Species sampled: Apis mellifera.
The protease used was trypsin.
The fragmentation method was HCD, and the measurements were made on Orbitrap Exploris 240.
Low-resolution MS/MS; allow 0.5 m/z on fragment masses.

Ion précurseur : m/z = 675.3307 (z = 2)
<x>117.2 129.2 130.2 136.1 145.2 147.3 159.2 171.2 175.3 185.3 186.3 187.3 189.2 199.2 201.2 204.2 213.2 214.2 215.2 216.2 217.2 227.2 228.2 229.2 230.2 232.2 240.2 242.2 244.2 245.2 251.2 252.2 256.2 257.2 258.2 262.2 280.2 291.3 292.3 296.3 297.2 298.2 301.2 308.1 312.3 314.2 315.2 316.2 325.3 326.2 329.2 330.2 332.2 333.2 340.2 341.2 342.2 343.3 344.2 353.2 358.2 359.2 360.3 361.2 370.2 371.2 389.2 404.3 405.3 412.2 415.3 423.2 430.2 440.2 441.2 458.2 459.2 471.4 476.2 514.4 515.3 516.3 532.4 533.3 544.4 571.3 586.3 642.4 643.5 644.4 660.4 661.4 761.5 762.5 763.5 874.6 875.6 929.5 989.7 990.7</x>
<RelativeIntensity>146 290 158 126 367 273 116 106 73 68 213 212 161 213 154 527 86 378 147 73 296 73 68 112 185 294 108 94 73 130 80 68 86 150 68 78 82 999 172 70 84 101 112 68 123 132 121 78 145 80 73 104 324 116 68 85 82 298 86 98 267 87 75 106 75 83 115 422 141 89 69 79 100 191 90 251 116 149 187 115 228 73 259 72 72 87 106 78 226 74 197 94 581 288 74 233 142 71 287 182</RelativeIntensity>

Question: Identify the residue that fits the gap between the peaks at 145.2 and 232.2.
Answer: For a gap of 87.0, the match is serine (S), with residue mass 87.0.

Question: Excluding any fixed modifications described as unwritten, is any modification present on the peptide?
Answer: The answer is no.

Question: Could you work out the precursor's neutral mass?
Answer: 1348.647 Da, which is the difference m/z − 1.00728 multiplied by 2.

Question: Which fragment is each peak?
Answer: 147.3 -> y1 +K, 291.3 -> y3 +SG, 404.3 -> y4 +I, 532.4 -> y5 +Q, 660.4 -> y6 +Q, 761.5 -> y7 +T, 874.6 -> y8 +L, 989.7 -> y9 +D, 145.2 -> b2 +SG, 232.2 -> b3 +S, 361.2 -> b4 +E, 476.2 -> b5 +D, 129.2 -> y1-H2O, 186.3 -> y2-H2O, 514.4 -> y5-H2O, 515.3 -> y5-NH3, 642.4 -> y6-H2O, 643.5 -> y6-NH3, 214.2 -> b3-H2O, 343.3 -> b4-H2O, 458.2 -> b5-H2O, 571.3 -> b6-H2O, 929.5 -> b9-NH3, 117.2 -> a2, 204.2 -> y2 or a3, 405.3 -> y4 M+1, 516.3 -> y5-NH3 M+1, 533.3 -> y5 M+1, 644.4 -> y6-NH3 M+1, 661.4 -> y6 M+1, 762.5 -> y7 M+1, 875.6 -> y8 M+1, 990.7 -> y9 M+1

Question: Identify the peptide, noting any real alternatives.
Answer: SGSEDLTQQISGK
Posterior probability: 99%

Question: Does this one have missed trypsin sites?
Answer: There are none.

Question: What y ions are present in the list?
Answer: y1, y3, y4, y5, y6, y7, y8 and y9.

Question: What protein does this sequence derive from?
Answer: Bee antiviral protein-1 (bap-1, A0A222LPT2), residues 987 to 999; number of other genes with the same peptide: 1.

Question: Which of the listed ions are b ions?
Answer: b2, b3, b4 and b5.